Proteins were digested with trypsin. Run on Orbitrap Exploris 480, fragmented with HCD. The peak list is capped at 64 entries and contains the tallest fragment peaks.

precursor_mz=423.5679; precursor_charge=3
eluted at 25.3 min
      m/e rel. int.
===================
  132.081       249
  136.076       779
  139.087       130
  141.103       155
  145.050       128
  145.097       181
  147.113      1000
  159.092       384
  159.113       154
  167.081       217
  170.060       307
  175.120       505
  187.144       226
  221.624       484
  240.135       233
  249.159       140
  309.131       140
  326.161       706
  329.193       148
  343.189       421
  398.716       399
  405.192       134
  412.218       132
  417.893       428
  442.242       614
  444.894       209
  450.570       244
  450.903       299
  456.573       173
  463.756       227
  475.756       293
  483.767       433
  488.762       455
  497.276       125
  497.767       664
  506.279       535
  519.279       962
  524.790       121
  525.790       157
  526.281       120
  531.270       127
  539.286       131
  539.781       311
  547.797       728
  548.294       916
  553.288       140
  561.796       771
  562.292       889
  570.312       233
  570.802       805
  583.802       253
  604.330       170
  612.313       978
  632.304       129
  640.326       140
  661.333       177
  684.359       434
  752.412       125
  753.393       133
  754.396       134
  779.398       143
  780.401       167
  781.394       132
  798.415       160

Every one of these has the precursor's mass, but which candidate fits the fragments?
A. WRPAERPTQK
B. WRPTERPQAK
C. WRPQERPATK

Result: A, WRPAERPTQK.

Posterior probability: 95%
Peak identities: 147.11: y1; 159.09: imm(W); 326.16: b2-NH3; 343.19: b2; 398.72: b6(2+); 417.89: parent-NH3(3+); 463.76: y8(2+); 488.76: b8-H2O(2+); 497.77: b8(2+); 553.29: b9-NH3(2+); 561.80: b9(2+); 562.29: b9(2+)+i; 640.33: b5; 779.40: b6-NH3